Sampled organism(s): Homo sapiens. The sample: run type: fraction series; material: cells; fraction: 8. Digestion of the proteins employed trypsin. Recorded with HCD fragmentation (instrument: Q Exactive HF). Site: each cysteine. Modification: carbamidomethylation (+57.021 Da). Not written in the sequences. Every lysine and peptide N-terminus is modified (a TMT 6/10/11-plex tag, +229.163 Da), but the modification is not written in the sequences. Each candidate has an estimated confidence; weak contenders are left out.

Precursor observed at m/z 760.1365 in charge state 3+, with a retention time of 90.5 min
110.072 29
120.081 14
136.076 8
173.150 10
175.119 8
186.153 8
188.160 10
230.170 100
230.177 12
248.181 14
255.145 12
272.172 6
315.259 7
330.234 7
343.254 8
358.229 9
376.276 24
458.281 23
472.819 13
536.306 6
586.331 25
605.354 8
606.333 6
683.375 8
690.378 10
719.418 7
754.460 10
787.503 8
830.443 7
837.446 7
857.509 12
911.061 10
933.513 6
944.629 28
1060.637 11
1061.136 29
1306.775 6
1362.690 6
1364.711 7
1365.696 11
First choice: LDFLRPYTVPNKK [probable, 90%]
PTMs: only the fixed ones
Elemental formula: C99[13C]12H179N22[15N]3O25
Calculated monoisotopic mass: 2277.3818 Da
Backbone bonds with an ion: 5 of 12
Protein: Proteasome subunit beta type-7 (PSMB7, Q99436)
Residues: 226-238
Organism: Homo sapiens
Precursor neutral mass: 2277.388 Da
Fragment ions:
immonium F	120.081
immonium Y	136.076
whole tag	230.170
a1	315.259
b1	343.254
y1	376.276
b2	458.281
y4^2	472.819
b3	605.354
p-17^3	754.460
b5-17	857.509
y11^2	911.061
y4	944.629